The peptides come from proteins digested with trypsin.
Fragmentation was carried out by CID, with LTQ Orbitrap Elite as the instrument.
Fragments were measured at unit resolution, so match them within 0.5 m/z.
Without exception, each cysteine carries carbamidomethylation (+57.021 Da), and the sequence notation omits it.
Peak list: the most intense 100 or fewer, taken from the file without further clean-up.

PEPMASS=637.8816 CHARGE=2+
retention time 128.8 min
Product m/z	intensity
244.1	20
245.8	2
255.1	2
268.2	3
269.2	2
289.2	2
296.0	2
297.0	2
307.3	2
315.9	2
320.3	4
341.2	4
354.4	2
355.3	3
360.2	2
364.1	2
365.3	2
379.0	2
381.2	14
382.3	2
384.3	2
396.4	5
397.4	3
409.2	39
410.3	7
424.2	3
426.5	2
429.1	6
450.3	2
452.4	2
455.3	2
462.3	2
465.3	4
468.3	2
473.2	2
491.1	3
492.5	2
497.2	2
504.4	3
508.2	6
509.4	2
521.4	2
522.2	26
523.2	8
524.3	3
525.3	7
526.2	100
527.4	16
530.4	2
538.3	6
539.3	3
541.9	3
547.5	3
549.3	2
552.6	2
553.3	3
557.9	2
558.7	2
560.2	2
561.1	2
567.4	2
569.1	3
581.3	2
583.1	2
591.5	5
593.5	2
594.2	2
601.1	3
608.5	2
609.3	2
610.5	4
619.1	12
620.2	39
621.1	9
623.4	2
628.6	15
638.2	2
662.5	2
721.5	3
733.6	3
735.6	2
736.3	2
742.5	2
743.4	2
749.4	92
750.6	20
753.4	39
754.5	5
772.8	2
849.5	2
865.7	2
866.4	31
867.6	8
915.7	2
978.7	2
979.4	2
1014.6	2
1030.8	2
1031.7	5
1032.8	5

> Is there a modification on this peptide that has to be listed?
Affirmative: cyclisation to pyroglutamate on the N-terminus.

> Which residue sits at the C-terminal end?
It is lysine (K).

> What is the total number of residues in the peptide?
It contains 12 residues.

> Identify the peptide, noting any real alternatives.
[Gln->pyro-Glu]-QALILNLPGQPK
Estimated probability: 99%

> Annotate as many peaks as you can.
244.1	y2
268.2	a3
381.2	a4
409.2	b4
410.3	b4 13C
429.1	y4
508.2	y5-H2O
509.4	y5-H2O 13C
522.2	b5
523.2	b5 13C
526.2	y5
527.4	y5 13C
628.6	precursor-H2O++
736.3	y7-NH3
749.4	b7
750.6	b7 13C
753.4	y7
754.5	y7 13C
849.5	y8-NH3
866.4	y8
867.6	y8 13C

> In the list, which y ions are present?
y2, y4, y5, y7 and y8.

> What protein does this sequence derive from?
Molybdopterin adenylyltransferase (mog, P0AF04), residues 126 to 137.

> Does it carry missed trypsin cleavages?
No missed cleavages.